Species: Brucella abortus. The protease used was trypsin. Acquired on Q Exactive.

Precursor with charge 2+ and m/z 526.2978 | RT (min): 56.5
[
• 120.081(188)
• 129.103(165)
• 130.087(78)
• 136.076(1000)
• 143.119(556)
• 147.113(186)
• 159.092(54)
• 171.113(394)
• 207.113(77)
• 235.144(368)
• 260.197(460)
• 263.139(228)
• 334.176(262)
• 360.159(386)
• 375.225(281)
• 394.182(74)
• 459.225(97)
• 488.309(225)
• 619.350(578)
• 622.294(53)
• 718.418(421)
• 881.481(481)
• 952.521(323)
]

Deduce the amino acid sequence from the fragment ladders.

With m/z 526.2978 and charge 2+, the precursor has a neutral mass of 1050.581 Da.

y ladder, starting at 19.018 for water plus a proton, read from the C-terminus:
y1 147.113: +128.095 = K
y2 260.197: +113.084 = L/I
y3 375.225: +115.028 = D
y4 488.309: +113.084 = L/I
y5 619.350: +131.041 = M
y6 718.418: +99.068 = V
y7 881.481: +163.063 = Y
y8 952.521: +71.040 = A
Gap between the last y ion and the whole peptide (MH+): 99.07 = V

Stepping through the b ions from the N-terminus, beginning from a proton (1.007):
b2 171.113: +170.106 = a gap consistent with A + V, or G + L/I
b3 334.176: +163.063 = Y

VAYVMLDLK is the matched peptide, and its calculated mass is 1050.578 Da. The masses do not tell L from I, so that choice is not read from the ladders.

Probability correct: 99%
Matched peaks: y1-H2O 129.10; y1-NH3 130.09; Imm-Y 136.08; a2 143.12; y1 147.11; b2 171.11; int(YV-CO) 235.14; y2 260.20; int(YV) 263.14; b3 334.18; int(MLD) 360.16; y3 375.23; int(YVM) 394.18; int(VMLD) 459.23; y4 488.31; y5 619.35; y6 718.42; y7 881.48; y8 952.52